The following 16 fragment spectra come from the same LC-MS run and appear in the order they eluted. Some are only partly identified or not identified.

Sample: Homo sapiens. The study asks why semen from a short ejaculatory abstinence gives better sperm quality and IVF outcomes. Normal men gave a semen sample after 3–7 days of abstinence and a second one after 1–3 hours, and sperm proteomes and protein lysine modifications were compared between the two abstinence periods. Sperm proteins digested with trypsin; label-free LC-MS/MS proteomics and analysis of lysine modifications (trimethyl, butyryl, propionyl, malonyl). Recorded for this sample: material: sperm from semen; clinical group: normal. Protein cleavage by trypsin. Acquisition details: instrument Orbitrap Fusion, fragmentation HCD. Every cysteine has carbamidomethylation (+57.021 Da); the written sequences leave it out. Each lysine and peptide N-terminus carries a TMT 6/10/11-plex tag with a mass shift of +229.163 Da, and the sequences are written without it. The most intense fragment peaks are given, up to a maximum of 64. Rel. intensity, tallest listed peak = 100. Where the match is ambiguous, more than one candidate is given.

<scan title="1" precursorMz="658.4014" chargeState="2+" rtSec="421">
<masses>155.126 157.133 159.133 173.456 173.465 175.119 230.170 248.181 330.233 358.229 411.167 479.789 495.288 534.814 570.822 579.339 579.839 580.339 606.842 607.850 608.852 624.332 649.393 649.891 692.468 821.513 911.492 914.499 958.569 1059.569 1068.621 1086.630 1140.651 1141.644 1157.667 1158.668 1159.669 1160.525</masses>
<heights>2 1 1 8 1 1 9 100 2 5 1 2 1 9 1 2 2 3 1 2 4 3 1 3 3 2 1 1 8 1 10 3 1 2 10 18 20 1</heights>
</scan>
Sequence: no reliable match

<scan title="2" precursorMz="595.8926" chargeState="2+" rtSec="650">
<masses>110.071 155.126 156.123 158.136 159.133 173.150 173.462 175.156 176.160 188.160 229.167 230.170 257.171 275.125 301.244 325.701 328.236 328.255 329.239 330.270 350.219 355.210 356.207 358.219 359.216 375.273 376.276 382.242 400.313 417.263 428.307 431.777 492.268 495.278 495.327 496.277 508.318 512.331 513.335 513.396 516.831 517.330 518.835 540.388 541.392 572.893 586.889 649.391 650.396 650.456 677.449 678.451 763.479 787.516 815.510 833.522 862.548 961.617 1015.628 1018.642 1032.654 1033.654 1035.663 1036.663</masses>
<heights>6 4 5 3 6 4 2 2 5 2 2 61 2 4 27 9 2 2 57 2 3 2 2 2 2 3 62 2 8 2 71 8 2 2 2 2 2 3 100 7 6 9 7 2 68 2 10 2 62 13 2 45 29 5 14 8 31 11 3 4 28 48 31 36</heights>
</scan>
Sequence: no reliable match

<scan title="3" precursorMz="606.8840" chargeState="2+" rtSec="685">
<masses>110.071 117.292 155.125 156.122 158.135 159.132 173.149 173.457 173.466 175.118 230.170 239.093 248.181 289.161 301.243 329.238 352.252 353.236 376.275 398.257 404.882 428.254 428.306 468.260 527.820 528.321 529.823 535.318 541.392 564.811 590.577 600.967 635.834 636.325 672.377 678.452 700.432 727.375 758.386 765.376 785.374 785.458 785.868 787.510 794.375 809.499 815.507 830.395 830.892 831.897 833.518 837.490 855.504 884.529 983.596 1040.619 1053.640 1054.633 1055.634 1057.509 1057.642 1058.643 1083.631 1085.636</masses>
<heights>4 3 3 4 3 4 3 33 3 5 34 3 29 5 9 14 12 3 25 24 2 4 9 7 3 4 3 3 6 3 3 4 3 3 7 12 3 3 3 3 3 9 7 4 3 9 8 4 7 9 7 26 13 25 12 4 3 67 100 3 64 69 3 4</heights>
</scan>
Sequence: no peptide assigned

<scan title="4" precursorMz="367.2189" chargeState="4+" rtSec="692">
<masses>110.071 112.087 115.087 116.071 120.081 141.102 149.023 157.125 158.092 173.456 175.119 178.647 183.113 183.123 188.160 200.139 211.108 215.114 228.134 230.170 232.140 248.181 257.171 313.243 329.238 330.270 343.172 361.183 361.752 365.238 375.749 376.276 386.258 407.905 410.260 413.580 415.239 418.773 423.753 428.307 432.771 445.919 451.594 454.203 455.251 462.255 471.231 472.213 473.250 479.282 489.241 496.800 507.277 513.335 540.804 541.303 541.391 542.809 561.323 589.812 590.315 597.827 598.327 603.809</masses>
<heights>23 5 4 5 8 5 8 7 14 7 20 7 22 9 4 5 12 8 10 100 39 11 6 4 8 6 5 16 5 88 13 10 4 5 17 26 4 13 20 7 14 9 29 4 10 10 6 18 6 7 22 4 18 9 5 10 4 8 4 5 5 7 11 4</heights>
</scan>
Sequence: no peptide assigned

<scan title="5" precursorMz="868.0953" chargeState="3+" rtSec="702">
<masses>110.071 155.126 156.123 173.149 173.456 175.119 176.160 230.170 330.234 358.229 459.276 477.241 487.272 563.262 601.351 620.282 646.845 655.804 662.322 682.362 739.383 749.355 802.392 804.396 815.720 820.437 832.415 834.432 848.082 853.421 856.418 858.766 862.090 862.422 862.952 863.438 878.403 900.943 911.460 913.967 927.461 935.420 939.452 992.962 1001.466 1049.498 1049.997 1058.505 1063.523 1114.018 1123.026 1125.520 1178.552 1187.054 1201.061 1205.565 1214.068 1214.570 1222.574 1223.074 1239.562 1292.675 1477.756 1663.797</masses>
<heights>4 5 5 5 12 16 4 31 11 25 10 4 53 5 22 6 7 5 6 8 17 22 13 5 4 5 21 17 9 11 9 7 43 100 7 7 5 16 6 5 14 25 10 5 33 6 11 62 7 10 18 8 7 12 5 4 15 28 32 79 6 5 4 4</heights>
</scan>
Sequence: no confident match

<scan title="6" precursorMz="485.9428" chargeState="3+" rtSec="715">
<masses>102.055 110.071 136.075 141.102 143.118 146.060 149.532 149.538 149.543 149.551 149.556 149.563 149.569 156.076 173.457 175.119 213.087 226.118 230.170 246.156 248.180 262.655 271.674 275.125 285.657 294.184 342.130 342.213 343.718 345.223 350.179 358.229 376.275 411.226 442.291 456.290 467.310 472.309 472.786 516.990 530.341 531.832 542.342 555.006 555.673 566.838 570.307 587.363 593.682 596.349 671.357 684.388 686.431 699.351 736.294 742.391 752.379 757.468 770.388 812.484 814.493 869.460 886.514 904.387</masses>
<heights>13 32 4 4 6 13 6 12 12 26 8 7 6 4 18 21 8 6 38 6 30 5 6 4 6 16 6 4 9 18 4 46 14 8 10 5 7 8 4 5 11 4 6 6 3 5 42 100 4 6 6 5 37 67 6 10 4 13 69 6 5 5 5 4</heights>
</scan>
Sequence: unassigned

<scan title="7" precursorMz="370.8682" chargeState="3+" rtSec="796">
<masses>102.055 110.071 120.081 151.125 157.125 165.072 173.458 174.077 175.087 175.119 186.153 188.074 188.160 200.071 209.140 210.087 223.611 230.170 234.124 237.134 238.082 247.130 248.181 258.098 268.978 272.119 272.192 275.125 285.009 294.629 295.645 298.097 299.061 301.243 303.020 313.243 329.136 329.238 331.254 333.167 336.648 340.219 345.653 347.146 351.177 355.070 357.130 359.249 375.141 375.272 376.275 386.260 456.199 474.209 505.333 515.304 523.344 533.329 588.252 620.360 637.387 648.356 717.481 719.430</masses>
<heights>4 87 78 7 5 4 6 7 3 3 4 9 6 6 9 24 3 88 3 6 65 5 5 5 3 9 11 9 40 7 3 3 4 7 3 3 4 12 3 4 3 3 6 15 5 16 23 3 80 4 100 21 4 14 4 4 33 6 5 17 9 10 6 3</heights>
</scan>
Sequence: none found

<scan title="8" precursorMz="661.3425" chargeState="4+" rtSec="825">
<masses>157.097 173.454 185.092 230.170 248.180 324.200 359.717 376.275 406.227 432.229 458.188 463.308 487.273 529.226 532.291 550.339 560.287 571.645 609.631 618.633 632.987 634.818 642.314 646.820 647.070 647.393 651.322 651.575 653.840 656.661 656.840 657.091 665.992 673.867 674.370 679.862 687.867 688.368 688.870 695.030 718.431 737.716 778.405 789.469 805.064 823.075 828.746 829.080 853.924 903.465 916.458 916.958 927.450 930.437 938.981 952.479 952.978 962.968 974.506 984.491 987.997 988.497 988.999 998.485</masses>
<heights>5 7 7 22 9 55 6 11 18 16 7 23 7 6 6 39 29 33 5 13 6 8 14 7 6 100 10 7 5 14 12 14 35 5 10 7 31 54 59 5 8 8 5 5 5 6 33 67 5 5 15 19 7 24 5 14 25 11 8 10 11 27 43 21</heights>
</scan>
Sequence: no peptide assigned

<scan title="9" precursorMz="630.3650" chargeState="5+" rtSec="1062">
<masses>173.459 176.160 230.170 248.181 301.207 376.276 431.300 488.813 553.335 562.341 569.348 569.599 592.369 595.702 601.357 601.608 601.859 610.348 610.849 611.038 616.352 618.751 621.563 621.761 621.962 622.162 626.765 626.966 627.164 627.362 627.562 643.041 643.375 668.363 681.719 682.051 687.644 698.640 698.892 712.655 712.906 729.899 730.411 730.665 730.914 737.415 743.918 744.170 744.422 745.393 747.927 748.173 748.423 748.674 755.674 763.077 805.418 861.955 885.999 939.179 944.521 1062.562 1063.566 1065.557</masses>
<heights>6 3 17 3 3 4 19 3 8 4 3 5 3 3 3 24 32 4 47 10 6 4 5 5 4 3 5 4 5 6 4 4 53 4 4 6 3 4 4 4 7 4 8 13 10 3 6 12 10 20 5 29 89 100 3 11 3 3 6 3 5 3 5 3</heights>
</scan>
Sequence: none found

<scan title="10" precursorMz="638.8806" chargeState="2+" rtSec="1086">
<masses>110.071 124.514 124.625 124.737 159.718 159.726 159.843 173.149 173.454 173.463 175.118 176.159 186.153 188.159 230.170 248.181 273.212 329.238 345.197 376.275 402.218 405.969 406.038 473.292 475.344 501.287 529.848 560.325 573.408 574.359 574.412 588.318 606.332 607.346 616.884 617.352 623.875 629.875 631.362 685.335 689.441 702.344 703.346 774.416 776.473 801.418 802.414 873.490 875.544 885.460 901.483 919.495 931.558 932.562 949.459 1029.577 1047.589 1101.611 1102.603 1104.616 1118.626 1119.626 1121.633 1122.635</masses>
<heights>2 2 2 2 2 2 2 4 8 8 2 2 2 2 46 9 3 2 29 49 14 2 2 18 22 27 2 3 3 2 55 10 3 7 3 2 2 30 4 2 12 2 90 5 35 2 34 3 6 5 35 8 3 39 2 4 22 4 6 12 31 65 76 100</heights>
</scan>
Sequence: no peptide assigned

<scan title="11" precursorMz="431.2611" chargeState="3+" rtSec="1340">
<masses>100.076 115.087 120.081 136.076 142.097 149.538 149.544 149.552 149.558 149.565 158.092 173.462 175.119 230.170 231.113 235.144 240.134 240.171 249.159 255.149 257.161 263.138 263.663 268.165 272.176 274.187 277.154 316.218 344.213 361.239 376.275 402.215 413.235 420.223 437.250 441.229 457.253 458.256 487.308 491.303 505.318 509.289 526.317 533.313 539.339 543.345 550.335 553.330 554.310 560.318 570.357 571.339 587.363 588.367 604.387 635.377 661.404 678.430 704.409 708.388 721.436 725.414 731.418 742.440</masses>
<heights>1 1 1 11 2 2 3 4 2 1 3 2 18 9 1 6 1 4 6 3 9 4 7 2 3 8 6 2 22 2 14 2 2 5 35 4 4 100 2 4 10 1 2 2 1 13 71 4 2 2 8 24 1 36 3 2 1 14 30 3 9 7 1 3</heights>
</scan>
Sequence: unassigned

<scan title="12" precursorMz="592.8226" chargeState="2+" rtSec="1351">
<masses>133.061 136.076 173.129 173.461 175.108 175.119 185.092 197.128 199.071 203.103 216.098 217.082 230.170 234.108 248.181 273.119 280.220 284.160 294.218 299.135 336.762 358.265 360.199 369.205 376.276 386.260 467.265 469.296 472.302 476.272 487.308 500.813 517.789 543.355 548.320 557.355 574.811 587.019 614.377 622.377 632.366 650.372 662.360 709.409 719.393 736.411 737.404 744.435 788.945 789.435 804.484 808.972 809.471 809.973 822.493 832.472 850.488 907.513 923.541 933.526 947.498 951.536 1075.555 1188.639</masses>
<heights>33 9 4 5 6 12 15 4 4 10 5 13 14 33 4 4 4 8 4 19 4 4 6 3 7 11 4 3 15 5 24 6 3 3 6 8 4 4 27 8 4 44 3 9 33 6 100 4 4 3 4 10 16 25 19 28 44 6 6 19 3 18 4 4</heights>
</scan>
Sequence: none found

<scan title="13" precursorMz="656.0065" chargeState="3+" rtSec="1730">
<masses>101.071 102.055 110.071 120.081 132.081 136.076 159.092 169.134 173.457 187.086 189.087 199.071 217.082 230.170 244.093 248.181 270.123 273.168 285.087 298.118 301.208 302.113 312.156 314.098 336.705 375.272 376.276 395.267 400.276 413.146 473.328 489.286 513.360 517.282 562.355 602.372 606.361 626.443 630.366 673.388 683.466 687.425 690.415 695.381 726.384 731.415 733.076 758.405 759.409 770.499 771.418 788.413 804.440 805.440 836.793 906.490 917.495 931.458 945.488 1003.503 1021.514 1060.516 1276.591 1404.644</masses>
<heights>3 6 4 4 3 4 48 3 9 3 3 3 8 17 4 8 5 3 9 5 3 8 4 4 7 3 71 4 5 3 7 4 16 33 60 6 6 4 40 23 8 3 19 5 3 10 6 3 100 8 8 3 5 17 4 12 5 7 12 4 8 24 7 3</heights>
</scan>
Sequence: unidentified

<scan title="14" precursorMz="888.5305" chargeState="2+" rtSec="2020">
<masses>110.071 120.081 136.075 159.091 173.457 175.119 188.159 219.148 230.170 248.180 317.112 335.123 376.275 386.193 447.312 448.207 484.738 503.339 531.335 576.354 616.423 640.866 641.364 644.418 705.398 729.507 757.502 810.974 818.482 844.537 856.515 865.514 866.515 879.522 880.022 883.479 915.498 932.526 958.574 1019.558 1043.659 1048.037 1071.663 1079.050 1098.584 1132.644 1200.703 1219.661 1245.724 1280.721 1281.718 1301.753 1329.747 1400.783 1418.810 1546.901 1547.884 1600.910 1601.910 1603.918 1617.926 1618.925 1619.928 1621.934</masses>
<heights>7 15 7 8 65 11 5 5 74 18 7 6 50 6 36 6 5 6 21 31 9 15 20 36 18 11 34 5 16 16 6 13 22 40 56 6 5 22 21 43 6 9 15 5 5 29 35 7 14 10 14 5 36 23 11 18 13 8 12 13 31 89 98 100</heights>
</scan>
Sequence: LTSSSIDPGLSIK
Conf.: 0.35
Alternatives: none
Peak annotations: [(230.170, "whole tag"), (880.022, "p-NH3++"), (376.275, "y1"), (879.522, "p-H2O++"), (1400.783, "b12"), (531.335, "b3"), (958.574, "y7"), (705.398, "b5"), (818.482, "b6"), (1071.663, "y8"), (1245.724, "y10"), (503.339, "a3"), (915.498, "b7-H2O")]

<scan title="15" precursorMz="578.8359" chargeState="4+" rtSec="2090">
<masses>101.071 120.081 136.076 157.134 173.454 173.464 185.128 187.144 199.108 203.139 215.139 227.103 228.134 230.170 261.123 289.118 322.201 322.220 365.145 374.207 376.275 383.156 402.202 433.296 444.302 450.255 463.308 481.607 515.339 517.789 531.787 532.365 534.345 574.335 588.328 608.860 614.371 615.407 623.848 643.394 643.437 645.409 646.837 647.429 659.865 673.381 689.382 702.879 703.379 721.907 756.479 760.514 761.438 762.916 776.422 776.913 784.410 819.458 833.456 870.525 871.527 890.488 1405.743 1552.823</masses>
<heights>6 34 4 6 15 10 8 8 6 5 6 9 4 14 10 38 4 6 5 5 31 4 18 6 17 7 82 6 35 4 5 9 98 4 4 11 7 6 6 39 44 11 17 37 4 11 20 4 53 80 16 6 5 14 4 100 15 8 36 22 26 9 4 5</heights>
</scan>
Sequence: no reliable match

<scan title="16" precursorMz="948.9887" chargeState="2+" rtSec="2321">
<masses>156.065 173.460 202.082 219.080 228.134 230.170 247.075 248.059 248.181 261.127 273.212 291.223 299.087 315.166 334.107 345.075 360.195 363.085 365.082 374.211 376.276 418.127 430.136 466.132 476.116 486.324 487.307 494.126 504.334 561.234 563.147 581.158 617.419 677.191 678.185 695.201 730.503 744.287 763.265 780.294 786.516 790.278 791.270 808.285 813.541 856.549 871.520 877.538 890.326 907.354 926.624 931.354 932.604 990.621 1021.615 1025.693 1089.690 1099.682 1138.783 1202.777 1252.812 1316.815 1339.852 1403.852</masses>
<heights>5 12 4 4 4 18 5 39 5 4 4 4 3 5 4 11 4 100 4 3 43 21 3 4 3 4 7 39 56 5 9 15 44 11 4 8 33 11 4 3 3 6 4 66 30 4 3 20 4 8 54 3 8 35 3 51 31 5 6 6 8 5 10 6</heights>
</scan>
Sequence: no confident match